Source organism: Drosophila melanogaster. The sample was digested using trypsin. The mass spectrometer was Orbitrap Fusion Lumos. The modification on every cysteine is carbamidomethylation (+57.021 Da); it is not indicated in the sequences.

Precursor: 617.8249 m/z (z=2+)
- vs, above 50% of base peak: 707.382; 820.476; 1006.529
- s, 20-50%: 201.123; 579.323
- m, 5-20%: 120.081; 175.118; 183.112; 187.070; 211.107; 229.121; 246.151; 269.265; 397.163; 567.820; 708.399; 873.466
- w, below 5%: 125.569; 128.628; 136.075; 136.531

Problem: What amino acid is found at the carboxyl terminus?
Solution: R (arginine).

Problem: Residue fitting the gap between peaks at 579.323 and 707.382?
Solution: The spacing comes out at 128.059. That corresponds to glutamine (Q), residue mass 128.059.

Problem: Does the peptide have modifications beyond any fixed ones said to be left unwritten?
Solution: None.

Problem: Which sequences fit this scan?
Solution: EVGELQSFVAR (confident, 99%)

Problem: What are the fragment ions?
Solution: {"120.081": "Imm-F", "175.118": "y1", "187.070": "internal GE", "201.123": "a2", "211.107": "b2-H2O", "229.121": "b2", "246.151": "y2", "579.323": "y5", "707.382": "y6", "820.476": "y7", "1006.529": "y9"}

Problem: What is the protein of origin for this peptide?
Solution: Replication protein A 70 kDa DNA-binding subunit (RPA1, Q24492), residues 309 to 319.

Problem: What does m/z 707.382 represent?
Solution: The peak at m/z 707.382 is the ion y6, which here means the last 6 residues (QSFVAR), charge 1+.